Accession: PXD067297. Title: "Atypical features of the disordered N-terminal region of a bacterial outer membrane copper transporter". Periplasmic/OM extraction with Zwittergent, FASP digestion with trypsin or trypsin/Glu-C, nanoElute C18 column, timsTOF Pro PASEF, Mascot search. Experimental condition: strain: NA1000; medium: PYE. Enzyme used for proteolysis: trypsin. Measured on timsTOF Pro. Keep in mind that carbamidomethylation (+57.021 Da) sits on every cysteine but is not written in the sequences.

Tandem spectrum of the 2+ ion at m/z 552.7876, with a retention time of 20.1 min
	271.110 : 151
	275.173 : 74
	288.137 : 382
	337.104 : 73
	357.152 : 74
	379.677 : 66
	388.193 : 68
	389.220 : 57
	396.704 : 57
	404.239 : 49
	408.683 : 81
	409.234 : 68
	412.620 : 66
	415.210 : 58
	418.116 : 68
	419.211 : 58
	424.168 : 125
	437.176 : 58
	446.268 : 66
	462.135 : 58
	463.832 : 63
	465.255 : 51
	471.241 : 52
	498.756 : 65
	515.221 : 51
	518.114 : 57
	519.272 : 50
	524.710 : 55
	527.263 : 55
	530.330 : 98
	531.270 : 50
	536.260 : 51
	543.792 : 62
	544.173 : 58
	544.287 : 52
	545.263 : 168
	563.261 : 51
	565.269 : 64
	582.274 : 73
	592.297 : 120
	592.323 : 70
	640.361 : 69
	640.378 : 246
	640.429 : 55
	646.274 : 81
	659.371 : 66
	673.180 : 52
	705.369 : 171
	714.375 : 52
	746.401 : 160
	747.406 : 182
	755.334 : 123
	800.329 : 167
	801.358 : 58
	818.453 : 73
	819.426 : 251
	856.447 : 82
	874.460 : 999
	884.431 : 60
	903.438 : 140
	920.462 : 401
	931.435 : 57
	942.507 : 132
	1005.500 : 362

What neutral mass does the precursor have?
Neutral mass: 1103.561 Da; formula: (m/z − 1.00728) × 2.

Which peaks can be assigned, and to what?
275.17 (y3 +AGK), 530.33 (y6 +AAL), 659.37 (y7 +E), 746.40 (y8 +S), 874.46 (y10 +GA), 1005.50 (y11 +M), 288.14 (b3 +VMG), 856.45 (y10-H2O)

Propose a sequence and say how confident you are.
VMGASEAALAGK (confidence 99%)

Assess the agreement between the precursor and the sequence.
The mass error is -3.5 ppm, as the calculated m/z is 552.7895.

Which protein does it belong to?
PAS-containing EAL phosphodiesterase (CCNA_01140, A0A0H3C782), residues 37 to 48.